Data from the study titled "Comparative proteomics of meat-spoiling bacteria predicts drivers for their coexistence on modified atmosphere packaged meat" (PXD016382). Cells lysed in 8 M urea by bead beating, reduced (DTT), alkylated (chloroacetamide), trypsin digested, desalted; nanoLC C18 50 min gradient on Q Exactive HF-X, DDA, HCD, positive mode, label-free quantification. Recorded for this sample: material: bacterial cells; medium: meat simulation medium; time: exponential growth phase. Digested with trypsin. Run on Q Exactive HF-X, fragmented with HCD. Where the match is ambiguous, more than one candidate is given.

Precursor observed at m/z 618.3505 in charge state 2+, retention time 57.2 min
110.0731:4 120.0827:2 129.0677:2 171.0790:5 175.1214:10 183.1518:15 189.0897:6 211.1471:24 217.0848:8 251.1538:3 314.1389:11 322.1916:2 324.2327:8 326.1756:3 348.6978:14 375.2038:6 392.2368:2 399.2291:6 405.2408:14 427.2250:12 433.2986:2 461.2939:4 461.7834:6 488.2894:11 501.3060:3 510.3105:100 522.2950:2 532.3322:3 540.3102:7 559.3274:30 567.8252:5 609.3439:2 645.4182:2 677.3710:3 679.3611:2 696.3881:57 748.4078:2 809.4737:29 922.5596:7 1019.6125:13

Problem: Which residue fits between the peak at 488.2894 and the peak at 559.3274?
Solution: The separation is 71.0380, consistent with alanine (A) at residue mass 71.0371.

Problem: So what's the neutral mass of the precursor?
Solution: 1234.686 Da. Working: subtract the proton mass 1.00728 from the m/z, then multiply by 2.

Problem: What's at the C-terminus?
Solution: Arginine, R.

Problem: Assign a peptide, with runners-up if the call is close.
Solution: TDPLLHAIAER (confidence 99%)

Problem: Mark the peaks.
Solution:
175.1214  y1
375.2038  y3
488.2894  y4
559.3274  y5
696.3881  y6
348.6978  y6^2
809.4737  y7
405.2408  y7^2
922.5596  y8
461.7834  y8^2
1019.6125  y9
510.3105  y9^2
567.8252  y10^2
217.0848  b2
314.1389  b3
427.2250  b4
540.3102  b5
677.3710  b6
748.4078  b7
679.3611  y6-NH3
501.3060  y9-H2O^2
522.2950  b5-H2O
189.0897  a2
399.2291  a4
609.3439  p-H2O^2
183.1518  internal PL-CO
211.1471  internal PL
251.1538  internal LH
322.1916  internal LHA
324.2327  internal PLL
326.1756  internal DPL
461.2939  internal PLLH
532.3322  internal PLLHA
645.4182  internal PLLHAI
110.0731  Imm-H

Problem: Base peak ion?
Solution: mz=510.3105; ion=y9^2; description=the last 9 residues (PLLHAIAER), charge 2+